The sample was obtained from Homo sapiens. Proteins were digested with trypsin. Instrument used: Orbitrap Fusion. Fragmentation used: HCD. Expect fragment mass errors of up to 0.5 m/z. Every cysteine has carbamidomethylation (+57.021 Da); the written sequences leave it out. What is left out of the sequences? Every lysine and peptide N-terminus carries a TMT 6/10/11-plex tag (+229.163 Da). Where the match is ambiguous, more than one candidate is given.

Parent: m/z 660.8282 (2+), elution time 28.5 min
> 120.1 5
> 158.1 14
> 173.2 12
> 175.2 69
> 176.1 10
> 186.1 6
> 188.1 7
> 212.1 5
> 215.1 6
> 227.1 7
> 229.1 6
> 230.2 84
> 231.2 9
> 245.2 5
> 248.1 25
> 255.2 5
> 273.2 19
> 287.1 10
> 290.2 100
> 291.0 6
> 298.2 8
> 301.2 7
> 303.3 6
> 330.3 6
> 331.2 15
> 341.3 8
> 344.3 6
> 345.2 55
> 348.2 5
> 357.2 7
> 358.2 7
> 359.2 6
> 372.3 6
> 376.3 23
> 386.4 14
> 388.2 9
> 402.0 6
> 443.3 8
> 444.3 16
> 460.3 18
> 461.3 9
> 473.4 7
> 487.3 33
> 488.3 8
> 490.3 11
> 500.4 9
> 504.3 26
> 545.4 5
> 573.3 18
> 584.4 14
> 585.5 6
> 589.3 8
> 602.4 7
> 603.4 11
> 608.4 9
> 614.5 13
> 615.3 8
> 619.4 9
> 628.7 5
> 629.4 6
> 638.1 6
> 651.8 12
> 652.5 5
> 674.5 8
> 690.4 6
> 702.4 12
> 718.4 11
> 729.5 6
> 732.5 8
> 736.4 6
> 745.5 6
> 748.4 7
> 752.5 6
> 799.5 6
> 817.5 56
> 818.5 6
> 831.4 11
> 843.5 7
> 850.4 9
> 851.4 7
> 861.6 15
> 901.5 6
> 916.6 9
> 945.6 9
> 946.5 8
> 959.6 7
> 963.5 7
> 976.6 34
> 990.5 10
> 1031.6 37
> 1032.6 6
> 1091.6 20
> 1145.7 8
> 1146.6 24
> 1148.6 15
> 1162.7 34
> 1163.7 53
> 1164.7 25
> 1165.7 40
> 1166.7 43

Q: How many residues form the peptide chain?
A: A total of 9 residues.

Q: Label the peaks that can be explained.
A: 175.2 -> y1 +R; 290.2 -> y2 +D; 504.3 -> y4 +VD; 619.4 -> y5 +D; 748.4 -> y6 +E; 990.5 -> y8 +LE; 331.2 -> b1 +T; 444.3 -> b2 +L; 573.3 -> b3 +E; 702.4 -> b4 +E; 817.5 -> b5 +D; 916.6 -> b6 +V; 1031.6 -> b7 +D; 1146.6 -> b8 +D; 158.1 -> y1-NH3; 273.2 -> y2-NH3; 388.2 -> y3-NH3; 799.5 -> b5-H2O; 303.3 -> a1; 545.4 -> a3; 674.5 -> a4; 651.8 -> prec-H2O 2+; 818.5 -> b5 M+1; 1032.6 -> b7 M+1

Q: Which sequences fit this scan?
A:
* TLEEDVDDR: confident, 99%

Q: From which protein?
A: Nucleolar GTP-binding protein 2 (GNL2, Q13823), residues 642 to 650.